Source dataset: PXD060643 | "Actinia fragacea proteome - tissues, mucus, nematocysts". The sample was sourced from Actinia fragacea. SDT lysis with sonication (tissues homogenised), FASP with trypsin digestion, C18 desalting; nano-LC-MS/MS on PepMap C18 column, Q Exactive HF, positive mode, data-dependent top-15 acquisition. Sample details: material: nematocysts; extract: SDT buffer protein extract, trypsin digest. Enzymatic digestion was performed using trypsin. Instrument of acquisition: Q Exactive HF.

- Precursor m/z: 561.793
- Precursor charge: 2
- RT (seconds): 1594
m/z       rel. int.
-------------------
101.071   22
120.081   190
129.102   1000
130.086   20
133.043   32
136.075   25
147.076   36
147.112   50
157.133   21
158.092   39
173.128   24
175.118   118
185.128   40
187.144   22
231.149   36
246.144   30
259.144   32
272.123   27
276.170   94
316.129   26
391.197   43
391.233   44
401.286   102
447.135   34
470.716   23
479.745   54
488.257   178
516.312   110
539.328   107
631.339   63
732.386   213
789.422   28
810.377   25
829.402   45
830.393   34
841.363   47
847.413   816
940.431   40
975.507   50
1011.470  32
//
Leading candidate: FKDTDDIIR (confident)
PTMs: none | Intensity explained: 56% | Bond coverage: 7 of 8 | Protein: Aldehyde dehydrogenase, mitochondrial-like (LOC116289167, A0A6P8H691) | Residues: 434-442 | Observed mass: 1121.571 Da | Residues the ladder does not order: none
Peak assignments: y7+ (847.413), y6+ (732.386), F immonium (120.081), y8++ (488.257), y1+ (175.118), y4+ (516.312), y3+ (401.286), b2+ (276.170), y5+ (631.339), y8-NH3++ (479.745), y8+ (975.507), y7-H2O+ (829.402), b3+ (391.197), y1-NH3+ (158.092), internal-DTDD (447.135), y7-NH3+ (830.393), b2-NH3+ (259.144)